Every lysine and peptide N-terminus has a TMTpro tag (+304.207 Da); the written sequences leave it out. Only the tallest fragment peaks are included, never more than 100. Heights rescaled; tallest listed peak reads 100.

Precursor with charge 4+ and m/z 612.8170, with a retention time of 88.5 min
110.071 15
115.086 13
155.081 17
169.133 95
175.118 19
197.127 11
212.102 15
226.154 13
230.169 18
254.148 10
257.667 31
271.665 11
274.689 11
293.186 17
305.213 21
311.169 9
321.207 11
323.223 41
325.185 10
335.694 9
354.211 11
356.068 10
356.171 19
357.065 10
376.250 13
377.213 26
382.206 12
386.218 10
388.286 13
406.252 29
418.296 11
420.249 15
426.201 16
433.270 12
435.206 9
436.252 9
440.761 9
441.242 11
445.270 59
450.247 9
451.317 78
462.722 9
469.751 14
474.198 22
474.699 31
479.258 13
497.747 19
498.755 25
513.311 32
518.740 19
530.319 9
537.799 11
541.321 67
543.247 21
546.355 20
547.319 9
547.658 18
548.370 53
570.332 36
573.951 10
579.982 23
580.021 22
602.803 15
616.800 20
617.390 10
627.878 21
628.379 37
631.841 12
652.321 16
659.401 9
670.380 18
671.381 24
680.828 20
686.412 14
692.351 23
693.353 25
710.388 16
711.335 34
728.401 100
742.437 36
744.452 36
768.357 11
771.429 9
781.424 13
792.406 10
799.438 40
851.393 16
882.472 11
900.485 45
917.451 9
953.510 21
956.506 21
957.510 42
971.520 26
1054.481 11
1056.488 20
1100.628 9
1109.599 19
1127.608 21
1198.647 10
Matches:
1. AS(ph)PAGTAGGPVAGVATAGTGPVAAR - 0.99
Mass error: -4.3 ppm
Explained intensity: 33%
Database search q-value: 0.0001
Labelled peaks:
y1+: 175.118
internal GGP: 212.102
internal GPV: 254.148
cleaved tag: 305.213
internal GGPV: 311.169
internal GPVA: 325.185
b1+: 376.250
b2-H3PO4+: 445.270
y5+: 513.311
b2+: 543.247
y6+: 570.332
b5-H3PO4+: 670.380
y7+: 671.381
y8-H2O+: 710.388
b4+: 711.335
y8+: 728.401
b5+: 768.357
b6-H3PO4+: 771.429
y9-H2O+: 781.424
y9+: 799.438
b6-H2O+: 851.393
y10-H2O+: 882.472
y10+: 900.485
y23++: 953.510
b9-H3PO4+: 956.506
y11+: 971.520
b9+: 1054.481
y13-H2O+: 1109.599
y13+: 1127.608
y14+: 1198.647

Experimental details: The sample: fraction: 7. Proteins were digested with trypsin. Fragmentation was carried out by HCD.